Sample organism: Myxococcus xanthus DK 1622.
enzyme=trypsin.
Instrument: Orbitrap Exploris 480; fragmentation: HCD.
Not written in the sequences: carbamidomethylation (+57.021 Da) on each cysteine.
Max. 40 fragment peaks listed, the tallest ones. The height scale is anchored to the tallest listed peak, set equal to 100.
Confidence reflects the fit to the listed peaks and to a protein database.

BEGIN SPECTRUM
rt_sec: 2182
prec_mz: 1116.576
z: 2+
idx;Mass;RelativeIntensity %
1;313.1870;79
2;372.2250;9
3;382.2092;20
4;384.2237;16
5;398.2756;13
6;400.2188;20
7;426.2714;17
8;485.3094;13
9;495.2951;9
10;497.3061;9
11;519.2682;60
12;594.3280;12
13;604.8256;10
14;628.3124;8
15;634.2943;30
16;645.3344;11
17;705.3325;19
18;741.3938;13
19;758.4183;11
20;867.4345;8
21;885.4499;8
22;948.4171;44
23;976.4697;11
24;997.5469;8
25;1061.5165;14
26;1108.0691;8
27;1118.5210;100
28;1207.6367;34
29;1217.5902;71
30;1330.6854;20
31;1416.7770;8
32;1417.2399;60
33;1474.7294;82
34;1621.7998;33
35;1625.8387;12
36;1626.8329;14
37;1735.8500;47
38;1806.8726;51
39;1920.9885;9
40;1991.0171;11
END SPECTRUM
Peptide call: LQAIANFGSIVGINEAN[Deamidated]GWTR (confident, 99%)
PTMs: deamidation on N17
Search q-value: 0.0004
Source protein: Restriction/modification enzyme (MXAN_1808, Q1DBB9)
Observed mass: 2231.137 Da
Order not fixed by the main ion series: L1-A3, G8-S9, G12-I13, N14-E15, G18-R21
Fragment ions: 313.1870 (b3) | 384.2237 (int(QAIA)) | 398.2756 (a4) | 426.2714 (b4) | 497.3061 (b5) | 519.2682 (y4) | 594.3280 (b6-NH3) | 634.2943 (y5) | 705.3325 (y6) | 741.3938 (b7-NH3) | 758.4183 (b7) | 885.4499 (b9-NH3) | 948.4171 (y8) | 997.5469 (b10-H2O) | 1108.0691 (parent-NH3(2+)) | 1118.5210 (y10) | 1217.5902 (y11) | 1330.6854 (y12) | 1474.7294 (y14) | 1621.7998 (y15) | 1735.8500 (y16) | 1806.8726 (y17)